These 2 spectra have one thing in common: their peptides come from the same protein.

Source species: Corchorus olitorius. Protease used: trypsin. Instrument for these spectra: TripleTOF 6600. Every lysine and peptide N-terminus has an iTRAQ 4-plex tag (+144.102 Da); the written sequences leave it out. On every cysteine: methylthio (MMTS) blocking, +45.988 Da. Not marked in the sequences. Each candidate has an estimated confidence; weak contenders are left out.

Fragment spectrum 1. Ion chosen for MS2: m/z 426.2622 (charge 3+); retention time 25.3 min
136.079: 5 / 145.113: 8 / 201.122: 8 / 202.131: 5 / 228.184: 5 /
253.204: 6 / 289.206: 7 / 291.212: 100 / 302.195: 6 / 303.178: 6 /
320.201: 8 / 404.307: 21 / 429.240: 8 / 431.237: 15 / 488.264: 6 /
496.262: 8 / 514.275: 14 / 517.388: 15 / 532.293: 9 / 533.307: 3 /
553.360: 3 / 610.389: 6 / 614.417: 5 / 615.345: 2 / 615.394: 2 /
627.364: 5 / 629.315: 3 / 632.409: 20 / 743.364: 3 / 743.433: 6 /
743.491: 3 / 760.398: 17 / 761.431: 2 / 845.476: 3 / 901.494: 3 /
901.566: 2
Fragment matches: 291.21 (y1) | 404.31 (y2) | 517.39 (y3) | 632.41 (y4) | 202.13 (b1) | 303.18 (b2) | 431.24 (b3) | 532.29 (b4) | 760.40 (b6) | 615.39 (y4-NH3) | 514.28 (b4-H2O) | 627.36 (b5-H2O) | 743.36 (b6-NH3)
Proposed peptides:
- GTQTLDLIK	very strong

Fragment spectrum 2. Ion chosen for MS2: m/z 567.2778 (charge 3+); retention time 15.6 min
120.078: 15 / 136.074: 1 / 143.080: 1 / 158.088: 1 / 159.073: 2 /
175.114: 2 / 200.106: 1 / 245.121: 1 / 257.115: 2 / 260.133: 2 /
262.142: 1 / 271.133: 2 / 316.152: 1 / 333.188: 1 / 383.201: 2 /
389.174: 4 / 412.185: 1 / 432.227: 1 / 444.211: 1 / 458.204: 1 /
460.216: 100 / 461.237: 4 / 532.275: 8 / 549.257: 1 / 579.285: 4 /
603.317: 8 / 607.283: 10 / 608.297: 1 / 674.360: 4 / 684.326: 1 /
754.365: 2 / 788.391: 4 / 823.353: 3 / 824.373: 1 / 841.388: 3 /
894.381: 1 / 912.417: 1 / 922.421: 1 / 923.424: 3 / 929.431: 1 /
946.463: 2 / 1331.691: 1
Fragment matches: 333.19 (y3) | 532.28 (y5) | 603.32 (y6) | 674.36 (y7) | 788.39 (y8) | 946.46 (y10) | 260.13 (b1) | 389.17 (b2) | 460.22 (b3) | 607.28 (b4) | 754.37 (b5) | 841.39 (b6) | 912.42 (b7) | 245.12 (y2-NH3) | 929.43 (y10-NH3) | 432.23 (a3) | 579.29 (a4) | 143.08 (internal AA) | 120.08 (immonium F)
Proposed peptides:
- DEAFFSANAAAQASR	very strong

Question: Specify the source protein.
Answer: 5-methyltetrahydropteroyltriglutamate--homocysteine S-methyltransferase (COLO4_28609, A0A1R3HJE1).

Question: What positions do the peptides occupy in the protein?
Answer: GTQTLDLIK (271-279), DEAFFSANAAAQASR (373-387).

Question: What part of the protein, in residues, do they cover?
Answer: Of the 765 residues in the protein, the peptides cover 24, or 3%.